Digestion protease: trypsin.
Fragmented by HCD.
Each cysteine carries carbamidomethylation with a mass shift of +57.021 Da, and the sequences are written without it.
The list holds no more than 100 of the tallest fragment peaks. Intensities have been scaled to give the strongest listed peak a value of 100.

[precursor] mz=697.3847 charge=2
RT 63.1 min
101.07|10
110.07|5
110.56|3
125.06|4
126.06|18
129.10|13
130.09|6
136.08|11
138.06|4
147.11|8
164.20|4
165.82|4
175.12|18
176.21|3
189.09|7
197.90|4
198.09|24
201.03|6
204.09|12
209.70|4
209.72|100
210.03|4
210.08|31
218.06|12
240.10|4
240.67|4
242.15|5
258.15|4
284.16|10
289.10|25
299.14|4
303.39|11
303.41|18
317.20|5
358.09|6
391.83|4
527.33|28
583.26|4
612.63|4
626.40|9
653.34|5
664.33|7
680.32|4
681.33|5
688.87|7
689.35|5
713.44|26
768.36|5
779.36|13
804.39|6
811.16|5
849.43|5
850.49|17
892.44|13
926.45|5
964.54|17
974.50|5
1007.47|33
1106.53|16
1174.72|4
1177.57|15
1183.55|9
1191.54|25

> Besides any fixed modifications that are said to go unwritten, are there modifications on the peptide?
No, nothing to report.

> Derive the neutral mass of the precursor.
Result 1392.755 Da; calc: (m/z − 1.00728) × 2.

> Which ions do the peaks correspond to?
{"Imm-Q": 101.07, "Imm-H": 110.07, "y1": 175.12, "b2": 189.09, "b3-H2O": 284.16, "y3": 317.20, "y5": 527.33, "y6": 626.40, "a6": 653.34, "b6": 681.33, "precursor-NH3++": 688.87, "y7": 713.44, "b7": 768.36, "b8-H2O": 849.43, "y8": 850.49, "y9": 964.54}

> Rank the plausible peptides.
  STLQNHSVPIAAR (confidence 99%)